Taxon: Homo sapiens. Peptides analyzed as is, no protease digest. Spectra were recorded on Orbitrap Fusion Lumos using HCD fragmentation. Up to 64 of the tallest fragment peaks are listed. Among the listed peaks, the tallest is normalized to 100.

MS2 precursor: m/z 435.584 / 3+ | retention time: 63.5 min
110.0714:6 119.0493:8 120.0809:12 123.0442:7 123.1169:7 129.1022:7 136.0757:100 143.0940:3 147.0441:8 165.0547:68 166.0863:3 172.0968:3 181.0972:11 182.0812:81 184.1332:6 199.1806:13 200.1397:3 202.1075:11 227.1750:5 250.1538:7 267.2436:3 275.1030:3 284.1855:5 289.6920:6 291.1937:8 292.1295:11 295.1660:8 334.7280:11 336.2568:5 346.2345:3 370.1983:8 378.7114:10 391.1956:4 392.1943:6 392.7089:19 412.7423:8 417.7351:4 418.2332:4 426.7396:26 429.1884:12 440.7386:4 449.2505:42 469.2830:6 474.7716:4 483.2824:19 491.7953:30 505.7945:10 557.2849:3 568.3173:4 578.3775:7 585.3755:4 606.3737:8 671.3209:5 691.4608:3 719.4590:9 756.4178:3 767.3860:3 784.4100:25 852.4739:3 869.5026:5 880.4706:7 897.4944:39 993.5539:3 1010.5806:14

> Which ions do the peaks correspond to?
182.08 is y1 +Y; 295.17 is y2 +L; 292.13 is b2 +YQ; 429.19 is b3 +H; 557.28 is b4 +K; 671.32 is b5 +N; 784.41 is b6 +L; 392.71 is b6^2; 897.49 is b7 +L; 449.25 is b7^2; 1010.58 is b8 +I; 505.79 is b8^2; 275.10 is b2-17; 767.39 is b6-17; 880.47 is b7-17; 440.74 is b7-17^2; 993.55 is b8-17; 756.42 is a6; 869.50 is a7; 199.18 is internal LL-28; 227.18 is internal LL; 110.07 is H immonium; 136.08 is Y immonium

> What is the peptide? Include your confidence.
YQHKNLLILY
P(correct): 0.99